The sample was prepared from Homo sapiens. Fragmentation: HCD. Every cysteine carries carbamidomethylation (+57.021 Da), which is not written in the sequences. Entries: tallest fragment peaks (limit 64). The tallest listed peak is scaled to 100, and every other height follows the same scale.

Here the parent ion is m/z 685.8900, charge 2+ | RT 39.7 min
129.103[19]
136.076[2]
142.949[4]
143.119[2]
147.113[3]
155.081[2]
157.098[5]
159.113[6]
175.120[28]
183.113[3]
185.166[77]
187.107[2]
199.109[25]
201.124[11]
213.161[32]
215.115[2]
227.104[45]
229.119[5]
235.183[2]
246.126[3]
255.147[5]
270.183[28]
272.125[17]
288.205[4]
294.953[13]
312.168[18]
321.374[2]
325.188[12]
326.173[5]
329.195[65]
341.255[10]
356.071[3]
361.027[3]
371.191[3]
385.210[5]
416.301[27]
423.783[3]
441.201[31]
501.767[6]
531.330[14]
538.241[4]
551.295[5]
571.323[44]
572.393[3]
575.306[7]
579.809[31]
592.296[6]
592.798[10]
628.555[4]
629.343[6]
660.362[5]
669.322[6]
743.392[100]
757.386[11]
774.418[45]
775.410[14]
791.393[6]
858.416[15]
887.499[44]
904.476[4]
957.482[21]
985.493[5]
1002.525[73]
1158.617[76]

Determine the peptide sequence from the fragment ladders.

The uncharged mass of the precursor at m/z 685.8900 (2+) is 1369.765 Da.

y series, C-terminal end first, starting from the mass of water plus a proton (19.018):
y1 175.120: +156.102 = R
y2 288.205: +113.085 = L/I
y3 416.301: +128.096 = K
y4 531.330: +115.029 = D
y5 660.362: +129.032 = E
y6 774.418: +114.056 = N
y7 887.499: +113.081 = L/I
y8 1002.525: +115.026 = D
y? 1158.617: +156.092 = a gap that could be R, or G + V
Last y ion to MH+: 212.16 = a gap that could be L/I + V

From a start of one proton (1.007), the b ions read from the N-terminal end:
b2 213.161: +212.154 = a gap that could be L/I + V
b3 270.183: +57.022 = G

The complement of y 1002.525 lies 99.07 from b 270.183: V

These steps get as far as (212.154 Da)GVDLNEDKLR, leaving the gaps open. L is written for L/I.

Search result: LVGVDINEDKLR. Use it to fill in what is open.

212.154: LV, 212.152 by calculation
Whole peptide: calculated 1369.757 Da, measured 1369.765.

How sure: 0.99
Annotation: a2 (185.166), y10 (1158.617), y8 (1002.525), y6 (774.418), y7 (887.499), b2 (213.161), y10++ (579.809), y1 (175.120), b3 (270.183), y3 (416.301), VG-CO internal (129.103), GVD internal (272.125), y4 (531.330), DI-CO internal (201.124), y6-NH3 (757.386), y8++ (501.767), y11++ (629.343), DI internal (229.119), y9++ (551.295), y5 (660.362), y8-NH3 (985.493), VG internal (157.098), GVDI internal (385.210), y2 (288.205)